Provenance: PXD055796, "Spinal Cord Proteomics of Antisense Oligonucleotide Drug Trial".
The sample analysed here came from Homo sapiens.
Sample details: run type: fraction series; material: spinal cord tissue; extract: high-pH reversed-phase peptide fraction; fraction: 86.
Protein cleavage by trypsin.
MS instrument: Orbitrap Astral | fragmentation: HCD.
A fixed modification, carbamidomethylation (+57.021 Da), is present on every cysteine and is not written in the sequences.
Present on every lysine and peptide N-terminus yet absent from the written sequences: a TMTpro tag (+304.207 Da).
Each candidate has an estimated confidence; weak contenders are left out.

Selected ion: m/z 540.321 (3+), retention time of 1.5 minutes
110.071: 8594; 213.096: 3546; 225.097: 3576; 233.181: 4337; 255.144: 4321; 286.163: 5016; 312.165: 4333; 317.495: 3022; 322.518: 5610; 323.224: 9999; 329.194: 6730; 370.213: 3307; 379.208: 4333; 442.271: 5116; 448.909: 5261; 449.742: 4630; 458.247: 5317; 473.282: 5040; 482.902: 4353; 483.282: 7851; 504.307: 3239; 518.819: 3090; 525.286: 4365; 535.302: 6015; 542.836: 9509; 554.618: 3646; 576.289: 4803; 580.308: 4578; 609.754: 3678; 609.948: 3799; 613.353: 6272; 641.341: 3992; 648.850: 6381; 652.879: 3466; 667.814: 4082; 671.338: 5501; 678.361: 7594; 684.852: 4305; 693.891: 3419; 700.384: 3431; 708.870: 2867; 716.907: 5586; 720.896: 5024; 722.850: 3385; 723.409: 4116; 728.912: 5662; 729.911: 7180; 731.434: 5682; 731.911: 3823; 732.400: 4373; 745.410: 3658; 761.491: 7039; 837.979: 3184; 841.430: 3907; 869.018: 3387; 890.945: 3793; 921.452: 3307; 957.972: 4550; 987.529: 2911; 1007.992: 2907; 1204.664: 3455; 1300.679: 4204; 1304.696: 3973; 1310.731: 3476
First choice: TESHVKPGR [0.85]
PTMs: only the fixed ones
Explained intensity: 14%
Bond coverage: 3 of 8
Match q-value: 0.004
Protein match: Synaptosomal-associated protein 47 (SNAP47, Q5SQN1)
Residues: 266-274
Neutral mass: 1617.941 Da
Residues the ladder does not order: T1-E2, S3-V5, P7-R9
Fragment matches:
110.071: 8594 = immonium H; 213.096: 3546 = ?; 225.097: 3576 = ?; 233.181: 4337 = ?; 255.144: 4321 = ?; 286.163: 5016 = ?; 312.165: 4333 = y3-NH3; 317.495: 3022 = ?; 322.518: 5610 = ?; 323.224: 9999 = ?; 329.194: 6730 = y3; 370.213: 3307 = ?; 379.208: 4333 = ?; 442.271: 5116 = ?; 448.909: 5261 = ?; 449.742: 4630 = ?; 458.247: 5317 = ?; 473.282: 5040 = ?; 482.902: 4353 = ?; 483.282: 7851 = ?; 504.307: 3239 = ?; 518.819: 3090 = ?; 525.286: 4365 = ?; 535.302: 6015 = b2; 542.836: 9509 = y7^2; 554.618: 3646 = ?; 576.289: 4803 = ?; 580.308: 4578 = ?; 609.754: 3678 = ?; 609.948: 3799 = ?; 613.353: 6272 = ?; 641.341: 3992 = ?; 648.850: 6381 = ?; 652.879: 3466 = ?; 667.814: 4082 = ?; 671.338: 5501 = ?; 678.361: 7594 = ?; 684.852: 4305 = ?; 693.891: 3419 = ?; 700.384: 3431 = ?; 708.870: 2867 = ?; 716.907: 5586 = ?; 720.896: 5024 = ?; 722.850: 3385 = ?; 723.409: 4116 = ?; 728.912: 5662 = ?; 729.911: 7180 = ?; 731.434: 5682 = ?; 731.911: 3823 = ?; 732.400: 4373 = ?; 745.410: 3658 = ?; 761.491: 7039 = y4; 837.979: 3184 = ?; 841.430: 3907 = ?; 869.018: 3387 = ?; 890.945: 3793 = ?; 921.452: 3307 = ?; 957.972: 4550 = ?; 987.529: 2911 = ?; 1007.992: 2907 = ?; 1204.664: 3455 = ?; 1300.679: 4204 = ?; 1304.696: 3973 = ?; 1310.731: 3476 = ?